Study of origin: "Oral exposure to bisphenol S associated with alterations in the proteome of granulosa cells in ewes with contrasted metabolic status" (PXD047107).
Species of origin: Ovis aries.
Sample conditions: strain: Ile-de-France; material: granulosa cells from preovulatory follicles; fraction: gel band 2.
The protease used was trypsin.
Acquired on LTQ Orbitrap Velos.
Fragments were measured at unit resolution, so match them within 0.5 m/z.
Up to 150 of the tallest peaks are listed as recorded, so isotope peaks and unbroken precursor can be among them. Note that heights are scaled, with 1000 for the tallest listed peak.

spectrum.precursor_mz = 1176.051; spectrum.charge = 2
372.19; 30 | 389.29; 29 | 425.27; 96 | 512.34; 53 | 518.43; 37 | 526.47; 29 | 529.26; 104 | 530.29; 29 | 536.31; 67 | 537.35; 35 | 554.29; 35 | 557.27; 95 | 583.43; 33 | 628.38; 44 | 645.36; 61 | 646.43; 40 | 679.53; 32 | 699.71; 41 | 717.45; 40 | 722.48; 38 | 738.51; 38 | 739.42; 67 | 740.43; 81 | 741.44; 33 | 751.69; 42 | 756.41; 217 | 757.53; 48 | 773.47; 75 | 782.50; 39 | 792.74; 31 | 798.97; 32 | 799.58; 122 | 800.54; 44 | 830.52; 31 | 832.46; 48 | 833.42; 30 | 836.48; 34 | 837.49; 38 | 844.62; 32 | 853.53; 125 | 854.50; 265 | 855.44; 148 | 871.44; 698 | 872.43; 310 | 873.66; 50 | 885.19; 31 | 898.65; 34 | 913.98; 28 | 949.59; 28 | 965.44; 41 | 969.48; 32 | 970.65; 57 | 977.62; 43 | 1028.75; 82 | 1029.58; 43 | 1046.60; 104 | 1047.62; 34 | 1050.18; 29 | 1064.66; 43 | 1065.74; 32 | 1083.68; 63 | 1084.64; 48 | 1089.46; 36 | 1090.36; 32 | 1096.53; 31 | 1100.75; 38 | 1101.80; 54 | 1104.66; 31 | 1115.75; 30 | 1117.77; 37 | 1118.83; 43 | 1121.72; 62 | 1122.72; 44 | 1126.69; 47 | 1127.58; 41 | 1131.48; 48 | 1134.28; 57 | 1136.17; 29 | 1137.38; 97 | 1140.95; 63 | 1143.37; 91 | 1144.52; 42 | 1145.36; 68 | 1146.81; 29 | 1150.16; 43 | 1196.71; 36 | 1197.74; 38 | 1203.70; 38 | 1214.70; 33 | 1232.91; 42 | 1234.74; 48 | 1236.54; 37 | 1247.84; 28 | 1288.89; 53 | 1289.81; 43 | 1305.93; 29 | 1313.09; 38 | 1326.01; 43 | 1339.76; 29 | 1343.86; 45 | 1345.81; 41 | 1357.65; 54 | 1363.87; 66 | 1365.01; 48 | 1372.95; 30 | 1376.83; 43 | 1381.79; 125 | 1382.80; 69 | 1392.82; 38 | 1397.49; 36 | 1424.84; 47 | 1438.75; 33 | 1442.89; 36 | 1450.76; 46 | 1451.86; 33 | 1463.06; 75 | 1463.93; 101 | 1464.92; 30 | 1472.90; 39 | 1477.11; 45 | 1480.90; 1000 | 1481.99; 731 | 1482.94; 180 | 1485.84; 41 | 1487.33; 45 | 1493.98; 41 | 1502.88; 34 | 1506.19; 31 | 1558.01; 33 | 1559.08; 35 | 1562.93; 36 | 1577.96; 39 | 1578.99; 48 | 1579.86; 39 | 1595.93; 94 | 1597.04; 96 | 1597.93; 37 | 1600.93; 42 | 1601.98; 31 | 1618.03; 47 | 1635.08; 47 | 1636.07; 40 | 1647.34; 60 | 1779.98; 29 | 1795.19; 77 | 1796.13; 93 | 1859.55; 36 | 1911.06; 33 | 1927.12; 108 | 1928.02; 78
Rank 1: NYQEAKDVFLGSFLYEYSR + a sodium ion in place of a proton (+21.982 Da) (site open)
Est. probability: 0.90
Alternative assignments: none close
Annotated peaks: b3-NH3 at 389.29, y3 at 425.27, a4 at 529.26, y4-H2O at 536.31, y4 at 554.29, b4 at 557.27, b5 at 628.38, y5 at 717.45, b6-NH3 at 739.42, b6 at 756.41, b6 M+1 at 757.53, y6 at 830.52, b7-H2O or y14-H2O 2+ at 853.53, b7-NH3 at 854.50, b7-NH3 M+1 at 855.44, b7 at 871.44, b7 M+1 at 872.43, b8 at 970.65, y7 at 977.62, y17-H2O 2+ at 1028.75, y8-H2O at 1046.60, y8 at 1064.66, y8 M+1 at 1065.74, y10 at 1234.74, b12-NH3 at 1357.65, y11 at 1381.79, y11 M+1 at 1382.80, y12 at 1480.90, y12 M+1 at 1481.99, y13 at 1595.93, y13 M+1 at 1597.04, b15-H2O at 1779.98, b16 at 1927.12